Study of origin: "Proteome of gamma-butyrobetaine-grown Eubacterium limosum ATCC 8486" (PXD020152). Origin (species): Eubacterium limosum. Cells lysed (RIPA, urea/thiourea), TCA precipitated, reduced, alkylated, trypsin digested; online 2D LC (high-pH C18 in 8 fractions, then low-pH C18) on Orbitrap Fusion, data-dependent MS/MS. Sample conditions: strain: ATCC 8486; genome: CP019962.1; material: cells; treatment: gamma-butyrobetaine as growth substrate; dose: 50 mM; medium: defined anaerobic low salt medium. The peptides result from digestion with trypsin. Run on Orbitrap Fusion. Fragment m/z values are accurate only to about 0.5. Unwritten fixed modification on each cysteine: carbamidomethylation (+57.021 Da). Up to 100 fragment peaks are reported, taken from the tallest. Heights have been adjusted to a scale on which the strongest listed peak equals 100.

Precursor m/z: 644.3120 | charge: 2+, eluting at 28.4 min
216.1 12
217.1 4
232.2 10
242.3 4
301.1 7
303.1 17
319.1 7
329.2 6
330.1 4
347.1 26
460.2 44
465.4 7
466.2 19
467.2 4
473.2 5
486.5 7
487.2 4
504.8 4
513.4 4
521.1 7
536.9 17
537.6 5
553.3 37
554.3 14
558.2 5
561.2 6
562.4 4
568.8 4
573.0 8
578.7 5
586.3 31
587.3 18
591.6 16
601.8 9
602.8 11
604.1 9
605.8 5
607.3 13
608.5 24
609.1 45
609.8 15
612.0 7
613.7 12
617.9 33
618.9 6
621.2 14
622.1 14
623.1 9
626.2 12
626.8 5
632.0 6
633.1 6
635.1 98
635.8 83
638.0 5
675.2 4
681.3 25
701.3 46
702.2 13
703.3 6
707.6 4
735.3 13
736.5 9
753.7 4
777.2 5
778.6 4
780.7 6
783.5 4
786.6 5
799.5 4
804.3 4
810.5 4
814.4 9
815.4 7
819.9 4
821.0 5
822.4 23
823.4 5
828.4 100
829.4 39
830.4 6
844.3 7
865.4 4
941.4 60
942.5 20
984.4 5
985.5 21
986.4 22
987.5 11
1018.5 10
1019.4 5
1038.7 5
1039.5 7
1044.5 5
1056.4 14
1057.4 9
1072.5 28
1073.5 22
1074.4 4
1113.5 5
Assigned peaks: 828.4 -> y7; 635.1 -> precursor-H2O^2; 941.4 -> y8; 460.2 -> b4; 829.4 -> y7 M+1; 553.3 -> y5; 1072.5 -> y9; 347.1 -> b3; 681.3 -> y6; 822.4 -> b7; 1073.5 -> y9 M+1; 985.5 -> b8; 942.5 -> y8 M+1; 466.2 -> y4; 536.9 -> y9^2; 303.1 -> y3; 554.3 -> y5 M+1; 1056.4 -> b9; 735.3 -> b6; 607.3 -> b5; 216.1 -> b2; 232.2 -> y2; 1057.4 -> b9 M+1; 319.1 -> a3; 1039.5 -> b9-NH3; 329.2 -> b3-H2O; 823.4 -> b7 M+1; 1113.5 -> b10; 467.2 -> y4 M+1; 804.3 -> b7-H2O
Proposed peptide: NTMIFQSYAGR
Est. probability: 99%
Alternative assignments: none in contention
Mods: none
Molecular formula: C56H86N16O17S
Theoretical neutral mass: 1286.6078 Da
Explained intensity: 50%
Bond coverage: 9 of 10
Observed mass: 1286.609 Da